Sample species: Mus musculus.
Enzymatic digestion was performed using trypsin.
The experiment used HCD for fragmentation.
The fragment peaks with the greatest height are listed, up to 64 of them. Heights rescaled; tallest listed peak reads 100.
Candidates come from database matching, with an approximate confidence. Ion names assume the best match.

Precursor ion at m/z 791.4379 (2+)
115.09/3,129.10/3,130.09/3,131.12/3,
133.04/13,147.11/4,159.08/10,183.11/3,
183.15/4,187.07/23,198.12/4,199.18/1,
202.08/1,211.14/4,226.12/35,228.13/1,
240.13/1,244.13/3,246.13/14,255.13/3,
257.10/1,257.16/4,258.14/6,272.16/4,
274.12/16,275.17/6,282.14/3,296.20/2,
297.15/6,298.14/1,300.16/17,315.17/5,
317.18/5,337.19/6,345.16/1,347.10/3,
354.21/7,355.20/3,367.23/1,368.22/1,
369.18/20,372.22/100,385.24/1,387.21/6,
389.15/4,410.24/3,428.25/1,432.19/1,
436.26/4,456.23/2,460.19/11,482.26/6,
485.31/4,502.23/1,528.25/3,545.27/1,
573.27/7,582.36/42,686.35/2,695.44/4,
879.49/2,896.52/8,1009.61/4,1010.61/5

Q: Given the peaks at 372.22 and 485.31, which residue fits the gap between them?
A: With a residue mass of 113.08, leucine or isoleucine (L/I) matches the gap of 113.09.

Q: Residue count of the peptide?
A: Peptide length = 14 residues.

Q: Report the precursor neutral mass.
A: 1580.861 Da. Working: subtract the proton mass 1.00728 from the m/z, then multiply by 2.

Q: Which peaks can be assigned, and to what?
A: 147.11: y1 +K, 275.17: y2 +Q, 372.22: y3 +P, 485.31: y4 +L, 582.36: y5 +P, 695.44: y6 +I, 896.52: y8 +NS, 1009.61: y9 +I, 187.07: b2 +DA, 300.16: b3 +L, 460.19: b4 +C[+57.0215], 573.27: b5 +L, 686.35: b6 +I, 129.10: y1-H2O, 130.09: y1-NH3, 257.16: y2-H2O, 258.14: y2-NH3, 354.21: y3-H2O, 355.20: y3-NH3, 879.49: y8-NH3, 282.14: b3-H2O, 159.08: a2, 272.16: a3, 432.19: a4, 545.27: a5, 183.15: internal IP-CO, 198.12: internal PQ-CO, 202.08: internal NS, 211.14: internal IP, 226.12: internal PQ, 228.13: internal IN, 246.13: internal LC[+57.0215]-CO, 274.12: internal LC[+57.0215], 297.15: internal INS-H2O, 315.17: internal INS, 345.16: internal ALC[+57.0215], 387.21: internal LC[+57.0215]L, 428.25: internal LINS, 436.26: internal PLPQ, 133.04: imm(C(cam)), 1010.61: y9 iso1

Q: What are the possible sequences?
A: DALC[+57.0215]LINSIPLPQK, probability 99%